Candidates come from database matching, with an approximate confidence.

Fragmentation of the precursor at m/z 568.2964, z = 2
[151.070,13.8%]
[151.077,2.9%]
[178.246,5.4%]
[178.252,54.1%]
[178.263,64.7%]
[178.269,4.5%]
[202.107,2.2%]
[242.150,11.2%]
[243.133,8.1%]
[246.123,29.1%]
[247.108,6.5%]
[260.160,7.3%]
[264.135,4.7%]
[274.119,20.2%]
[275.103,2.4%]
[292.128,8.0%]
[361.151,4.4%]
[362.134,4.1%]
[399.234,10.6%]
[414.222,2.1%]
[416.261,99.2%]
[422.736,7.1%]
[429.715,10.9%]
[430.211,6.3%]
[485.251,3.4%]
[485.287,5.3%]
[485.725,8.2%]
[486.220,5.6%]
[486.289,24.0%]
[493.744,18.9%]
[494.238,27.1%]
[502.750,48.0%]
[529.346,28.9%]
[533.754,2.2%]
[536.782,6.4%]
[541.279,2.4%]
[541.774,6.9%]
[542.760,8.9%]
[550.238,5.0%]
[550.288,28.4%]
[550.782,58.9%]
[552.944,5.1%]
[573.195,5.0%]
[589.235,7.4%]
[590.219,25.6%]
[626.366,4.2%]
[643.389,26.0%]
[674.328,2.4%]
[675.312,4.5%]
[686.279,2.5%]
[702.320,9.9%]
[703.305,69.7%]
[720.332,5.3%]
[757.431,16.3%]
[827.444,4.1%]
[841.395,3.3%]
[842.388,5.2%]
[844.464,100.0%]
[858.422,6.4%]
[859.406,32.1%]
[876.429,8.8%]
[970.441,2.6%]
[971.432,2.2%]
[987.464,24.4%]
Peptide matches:
1) QYSNNIRQL 0.99
Modified residues: none
Chemical formula: C48H78N16O16
Precursor mass error: +0.1 ppm
From protein: Ubiquitin-like modifier-activating enzyme 1 (UBA1, P22314)
Residues: 717-725
Protein's organism: Homo sapiens
Neutral mass: 1134.578 Da
Peak identities: 242.150 (y2-H2O), 243.133 (y2-NH3), 260.160 (y2), 264.135 (a2), 274.119 (b2-H2O), 275.103 (b2-NH3), 292.128 (b2), 361.151 (b3-H2O), 362.134 (b3-NH3), 399.234 (y3-NH3), 414.222 (y7-NH3++), 416.261 (y3), 422.736 (y7++), 429.715 (b7-H2O++), 430.211 (b7-NH3++), 493.744 (b8-H2O++), 494.238 (b8-NH3++), 502.750 (b8++), 529.346 (y4), 589.235 (b5-H2O), 590.219 (b5-NH3), 626.366 (y5-NH3), 643.389 (y5), 702.320 (b6-H2O), 703.305 (b6-NH3), 720.332 (b6), 757.431 (y6), 827.444 (y7-NH3), 844.464 (y7), 858.422 (b7-H2O), 859.406 (b7-NH3), 876.429 (b7), 987.464 (b8-NH3)

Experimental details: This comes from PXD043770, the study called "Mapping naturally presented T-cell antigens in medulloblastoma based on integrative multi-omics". Sample origin: Homo sapiens. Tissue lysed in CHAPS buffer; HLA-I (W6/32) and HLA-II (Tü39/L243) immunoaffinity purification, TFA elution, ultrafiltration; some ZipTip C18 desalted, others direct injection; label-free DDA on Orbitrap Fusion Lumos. The sample: material: brain tumor tissue; clinical group: medulloblastoma; extract: HLA class I immunoprecipitation (W6/32). There was no protease digestion in this experiment. For these measurements the instrument was Orbitrap Fusion Lumos and fragmentation was done by CID.